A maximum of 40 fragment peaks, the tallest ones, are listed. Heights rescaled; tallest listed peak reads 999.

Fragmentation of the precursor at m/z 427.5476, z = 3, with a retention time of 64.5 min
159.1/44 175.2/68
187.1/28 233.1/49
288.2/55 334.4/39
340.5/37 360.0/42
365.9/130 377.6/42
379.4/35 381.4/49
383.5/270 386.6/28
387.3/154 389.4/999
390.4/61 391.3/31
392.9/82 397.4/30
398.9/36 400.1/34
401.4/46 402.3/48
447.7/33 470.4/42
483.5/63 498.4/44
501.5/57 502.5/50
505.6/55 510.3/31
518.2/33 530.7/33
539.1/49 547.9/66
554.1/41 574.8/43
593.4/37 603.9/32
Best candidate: EMKDYGPAKGGK (35%)
Neutral mass: 1279.621 Da
Identified fragments: 233.1 a2+, 389.4 y4+ or y8++

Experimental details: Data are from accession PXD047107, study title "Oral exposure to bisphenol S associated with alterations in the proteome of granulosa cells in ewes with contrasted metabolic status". The sample comes from Ovis aries. Conditions of this sample: strain: Ile-de-France; material: granulosa cells from preovulatory follicles; fraction: gel band 1. Proteolysis was carried out with trypsin. For these measurements the instrument was LTQ Orbitrap Velos. Low-resolution MS/MS; allow 0.5 m/z on fragment masses.